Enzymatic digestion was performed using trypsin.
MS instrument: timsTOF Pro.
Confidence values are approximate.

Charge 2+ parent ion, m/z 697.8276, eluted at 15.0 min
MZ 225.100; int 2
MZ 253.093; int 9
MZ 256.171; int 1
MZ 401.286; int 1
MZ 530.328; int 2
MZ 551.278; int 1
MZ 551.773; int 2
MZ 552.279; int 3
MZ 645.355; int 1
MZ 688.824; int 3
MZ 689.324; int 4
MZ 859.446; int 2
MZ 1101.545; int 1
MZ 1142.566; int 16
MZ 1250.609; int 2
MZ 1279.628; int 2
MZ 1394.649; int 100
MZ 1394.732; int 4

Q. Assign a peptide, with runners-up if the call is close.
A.
1. DHPDADVDELIR (confidence 99%)

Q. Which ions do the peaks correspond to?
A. y3 = 401.286; y4 = 530.328; y5 = 645.355; y7 = 859.446; y10 = 1142.566; y11 = 1279.628; b2 = 253.093; a2 = 225.100; prec-H2O^2 = 688.824; prec = 1394.649; prec-H2O^2 isotope = 689.324